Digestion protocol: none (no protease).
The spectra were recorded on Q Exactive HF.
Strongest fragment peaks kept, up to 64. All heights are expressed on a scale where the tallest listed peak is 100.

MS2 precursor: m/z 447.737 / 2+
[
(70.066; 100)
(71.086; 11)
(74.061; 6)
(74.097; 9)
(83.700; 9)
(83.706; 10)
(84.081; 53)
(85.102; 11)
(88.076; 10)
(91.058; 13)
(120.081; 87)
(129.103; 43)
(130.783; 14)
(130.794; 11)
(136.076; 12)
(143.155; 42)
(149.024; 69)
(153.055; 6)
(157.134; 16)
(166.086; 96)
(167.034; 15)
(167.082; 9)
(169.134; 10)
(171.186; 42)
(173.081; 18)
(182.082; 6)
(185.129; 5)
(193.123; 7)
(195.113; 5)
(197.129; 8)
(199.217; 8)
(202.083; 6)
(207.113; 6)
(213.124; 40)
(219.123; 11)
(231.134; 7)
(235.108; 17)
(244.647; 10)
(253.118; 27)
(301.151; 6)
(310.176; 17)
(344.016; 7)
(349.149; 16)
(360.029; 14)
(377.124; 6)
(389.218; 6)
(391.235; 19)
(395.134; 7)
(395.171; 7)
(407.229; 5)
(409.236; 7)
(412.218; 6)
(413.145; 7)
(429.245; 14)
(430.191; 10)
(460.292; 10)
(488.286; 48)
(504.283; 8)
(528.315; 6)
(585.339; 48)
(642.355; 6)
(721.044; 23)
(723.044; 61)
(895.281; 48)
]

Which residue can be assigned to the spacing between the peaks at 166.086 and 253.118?
A difference of 87.032 is observed; it matches serine (S), residue mass 87.032.

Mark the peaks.
y1 +F 166.086 | y2 +S 253.118 | b4 429.245 | b5 +V 528.315 | b6 +G 585.339 | b7 +G 642.355 | y2-H2O 235.108 | y4-H2O 349.149 | b2-NH3 213.124 | b4-NH3 412.218 | int. GGS 202.083 | int. TAQ 301.151 | imm. T 74.061 | imm. K-NH3 84.081 | imm. F 120.081

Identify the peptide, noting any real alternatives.
KTAQVGGSF (very high, 99%)

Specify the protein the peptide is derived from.
Inositol 1,4,5-trisphosphate-gated calcium channel ITPR2 (ITPR2, Q14571), residues 1722 to 1730.

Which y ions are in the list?
y1 and y2.